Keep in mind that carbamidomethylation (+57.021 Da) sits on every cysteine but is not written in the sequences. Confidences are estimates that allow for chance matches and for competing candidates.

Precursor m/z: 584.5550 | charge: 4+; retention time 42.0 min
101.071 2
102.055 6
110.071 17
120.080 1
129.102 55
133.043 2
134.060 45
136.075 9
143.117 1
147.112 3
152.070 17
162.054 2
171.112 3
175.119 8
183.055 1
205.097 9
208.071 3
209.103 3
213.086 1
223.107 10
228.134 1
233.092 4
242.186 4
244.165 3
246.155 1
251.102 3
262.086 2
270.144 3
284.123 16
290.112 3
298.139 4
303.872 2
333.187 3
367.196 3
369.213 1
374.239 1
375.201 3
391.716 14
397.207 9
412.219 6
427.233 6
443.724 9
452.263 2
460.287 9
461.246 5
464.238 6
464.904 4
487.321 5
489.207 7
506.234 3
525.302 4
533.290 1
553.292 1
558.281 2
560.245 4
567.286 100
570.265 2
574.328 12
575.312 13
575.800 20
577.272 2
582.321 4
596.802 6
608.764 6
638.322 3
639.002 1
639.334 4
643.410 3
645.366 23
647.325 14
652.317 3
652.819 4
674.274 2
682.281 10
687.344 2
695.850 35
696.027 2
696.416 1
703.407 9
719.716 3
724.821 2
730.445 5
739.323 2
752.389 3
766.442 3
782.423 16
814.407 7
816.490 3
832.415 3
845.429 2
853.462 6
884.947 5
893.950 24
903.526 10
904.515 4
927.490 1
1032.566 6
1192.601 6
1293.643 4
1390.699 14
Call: no peptide assigned
Observed mass: 2334.191 Da

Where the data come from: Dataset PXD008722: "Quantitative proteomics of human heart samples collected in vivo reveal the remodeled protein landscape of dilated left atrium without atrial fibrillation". Biological source: Homo sapiens. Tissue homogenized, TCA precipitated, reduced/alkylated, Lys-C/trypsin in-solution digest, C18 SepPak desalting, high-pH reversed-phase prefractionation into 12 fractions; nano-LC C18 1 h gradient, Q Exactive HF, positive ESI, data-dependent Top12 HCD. Experimental condition: material: right atrium biopsy; clinical group: mitral valve regurgitation; fraction: 12. Peptides were produced with trypsin as the protease. Peptides were fragmented with HCD.